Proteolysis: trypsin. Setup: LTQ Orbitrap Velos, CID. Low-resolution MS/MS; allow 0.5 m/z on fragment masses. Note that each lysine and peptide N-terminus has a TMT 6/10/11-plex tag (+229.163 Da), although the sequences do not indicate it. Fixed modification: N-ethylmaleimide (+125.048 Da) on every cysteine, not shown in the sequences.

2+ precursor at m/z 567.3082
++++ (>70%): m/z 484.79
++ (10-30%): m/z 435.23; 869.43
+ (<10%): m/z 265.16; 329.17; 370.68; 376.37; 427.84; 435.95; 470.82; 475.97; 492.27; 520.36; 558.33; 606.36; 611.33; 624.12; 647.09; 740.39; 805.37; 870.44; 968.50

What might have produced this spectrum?
VPNAEEVF, probability 99%

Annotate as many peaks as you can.
265.16 [y2] | 329.17 [b1] | 558.33 [parent-H2O++] | 611.33 [b4] | 740.39 [b5] | 805.37 [y7] | 869.43 [b6] | 870.44 [b6 isotope] | 968.50 [b7]

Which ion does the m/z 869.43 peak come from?
m/z 869.43 is due to b6, that is, the first 6 residues (VPNAEE), charge 1+.

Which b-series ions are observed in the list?
b1, b4, b5, b6 and b7.